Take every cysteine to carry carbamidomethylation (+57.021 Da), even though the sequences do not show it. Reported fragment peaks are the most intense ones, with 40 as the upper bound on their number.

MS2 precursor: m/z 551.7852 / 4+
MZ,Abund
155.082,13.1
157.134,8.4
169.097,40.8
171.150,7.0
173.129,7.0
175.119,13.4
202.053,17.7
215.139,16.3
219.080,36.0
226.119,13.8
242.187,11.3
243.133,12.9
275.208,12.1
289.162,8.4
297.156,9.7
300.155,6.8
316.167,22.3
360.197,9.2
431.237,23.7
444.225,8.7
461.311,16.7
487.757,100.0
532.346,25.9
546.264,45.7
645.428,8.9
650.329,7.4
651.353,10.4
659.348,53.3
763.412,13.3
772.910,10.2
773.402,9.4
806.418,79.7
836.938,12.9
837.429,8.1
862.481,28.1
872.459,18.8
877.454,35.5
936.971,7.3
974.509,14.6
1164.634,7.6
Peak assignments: 275.21 [y2 +KK]; 461.31 [y4 +SV]; 532.35 [y5 +A]; 645.43 [y6 +L]; 1164.63 [y10]; 651.35 [y11++ +H]; 772.91 [y14++ +SGV]; 836.94 [y16++ +GA]; 872.46 [y17++ +A]; 936.97 [y18++ +E]; 219.08 [b2 +AM[Oxidation]]; 155.08 [b2-CH4SO]
Call: AM[Oxidation]IEAGASGVHFEDQLASVKK
Probability: 0.99
Molecular formula: C95H154N26O32S; Calculated monoisotopic mass: 2203.0943 Da; Mass error: +7.9 ppm; Explained intensity: 22%; Neutral mass: 2203.112 Da; Stretches of unproven order: A1-M2, G6-A7, S8-V10, F12-Q15, S18-V19

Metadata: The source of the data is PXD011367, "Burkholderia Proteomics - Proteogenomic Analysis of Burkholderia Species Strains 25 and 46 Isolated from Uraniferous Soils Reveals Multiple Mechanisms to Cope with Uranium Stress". The sample derives from Burkholderia sp. H5.7(2011). Sample conditions: strain: SRS-46; genome: SAMN08567954; material: cells; treatment: untreated (no uranium); dose: 0 µM uranium; time: 1 day; medium: 4 M medium with 0.04% yeast extract. Proteins were subjected to digestion with trypsin. Instrument: Q Exactive.